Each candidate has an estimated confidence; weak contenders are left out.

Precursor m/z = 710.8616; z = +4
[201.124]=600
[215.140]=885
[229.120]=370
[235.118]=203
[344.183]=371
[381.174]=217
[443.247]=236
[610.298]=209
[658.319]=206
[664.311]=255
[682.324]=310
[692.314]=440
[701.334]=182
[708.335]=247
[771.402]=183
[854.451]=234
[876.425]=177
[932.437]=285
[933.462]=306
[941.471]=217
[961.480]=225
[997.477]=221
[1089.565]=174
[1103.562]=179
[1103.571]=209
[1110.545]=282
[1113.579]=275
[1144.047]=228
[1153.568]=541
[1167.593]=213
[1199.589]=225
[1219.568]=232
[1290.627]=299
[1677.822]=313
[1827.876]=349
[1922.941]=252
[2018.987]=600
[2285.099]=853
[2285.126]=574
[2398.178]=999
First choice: TIEVIGGTELHDATIHGVEM[Oxidation]LYAAQR
Chance of being right: 0.90
Chemical formula: C123H198N34O41S
Intensity explained: 42%
Backbone bonds with an ion: 8 of 25
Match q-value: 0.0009
Taxon: Danio rerio
Order not shown by the fragments: T1-I2, G6-L10, H11-I15, G17-V18, E19-R26
Assigned peaks: 2398.18 (y22) | 215.14 (b2) | 2285.10 (y21) | 1153.57 (y10) | 344.18 (b3) | 1827.88 (y16) | 1290.63 (y11) | 1922.94 (y17-H2O) | 443.25 (b4) | 1199.59 (y22²⁺) | 997.48 (y8) | 1167.59 (y22-CH4SO²⁺) | 1089.57 (y10-CH4SO)

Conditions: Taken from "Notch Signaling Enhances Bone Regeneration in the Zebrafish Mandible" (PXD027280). Species sampled: Danio rerio. Digested with trypsin. Tandem mass spectra were obtained on Q Exactive HF. Peaks come from MaxQuant's processed lists, in which most multiply charged fragments are given as 1+.